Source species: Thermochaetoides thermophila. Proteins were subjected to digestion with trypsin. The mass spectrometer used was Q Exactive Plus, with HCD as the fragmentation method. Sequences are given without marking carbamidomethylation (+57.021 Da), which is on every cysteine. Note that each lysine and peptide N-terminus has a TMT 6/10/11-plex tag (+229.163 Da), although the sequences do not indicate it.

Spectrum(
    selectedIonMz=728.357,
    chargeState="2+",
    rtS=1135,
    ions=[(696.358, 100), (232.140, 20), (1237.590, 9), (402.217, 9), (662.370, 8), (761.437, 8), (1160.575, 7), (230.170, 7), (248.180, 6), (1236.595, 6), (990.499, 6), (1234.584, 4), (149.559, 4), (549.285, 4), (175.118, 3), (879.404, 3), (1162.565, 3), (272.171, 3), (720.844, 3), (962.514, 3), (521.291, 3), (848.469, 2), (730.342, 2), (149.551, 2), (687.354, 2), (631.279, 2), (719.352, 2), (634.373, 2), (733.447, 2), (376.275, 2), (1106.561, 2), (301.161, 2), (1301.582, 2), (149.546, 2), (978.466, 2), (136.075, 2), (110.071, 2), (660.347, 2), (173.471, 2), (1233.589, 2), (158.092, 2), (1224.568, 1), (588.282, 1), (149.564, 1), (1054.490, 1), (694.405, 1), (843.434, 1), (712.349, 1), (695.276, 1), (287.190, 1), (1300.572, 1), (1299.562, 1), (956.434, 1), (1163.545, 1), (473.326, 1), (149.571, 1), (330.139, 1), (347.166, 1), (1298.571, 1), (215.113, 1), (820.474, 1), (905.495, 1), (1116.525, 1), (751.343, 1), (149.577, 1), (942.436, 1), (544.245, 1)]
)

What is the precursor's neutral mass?
Using (m/z − 1.00728) × 2, the mass is 1454.699 Da.

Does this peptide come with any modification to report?
Yes, the peptide carries oxidation on M9.

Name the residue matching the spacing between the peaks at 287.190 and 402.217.
For a gap of 115.027, the match is aspartate (D), with residue mass 115.027.

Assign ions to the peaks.
y1-NH3 at 158.09, y1 at 175.12, y2-NH3 at 215.11, whole tag at 230.17, y2 at 232.14, b1 at 287.19, y3-NH3 at 330.14, y3 at 347.17, b2 at 402.22, a3 at 521.29, y6-CH4SO at 544.25, b3 at 549.29, y7-CH4SO at 631.28, a4 at 634.37, b4 at 662.37, y7 at 695.28, precursor-CH4SO++ at 696.36, precursor-H2O++ at 719.35, y8-CH4SO at 730.34, a5 at 733.45, b5 at 761.44, a6 at 820.47, y9-CH4SO at 843.43, b6 at 848.47, b7 at 905.50, b8 at 962.51, y10-CH4SO at 990.50, y10 at 1054.49, b10-CH4SO at 1160.58, b10 at 1224.57

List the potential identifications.
GDFLVSGGM[+15.9949]DGR - secure

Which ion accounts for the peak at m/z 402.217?
The ion b2 gives the peak at m/z 402.217; it corresponds to the first 2 residues (GD), charge 1+.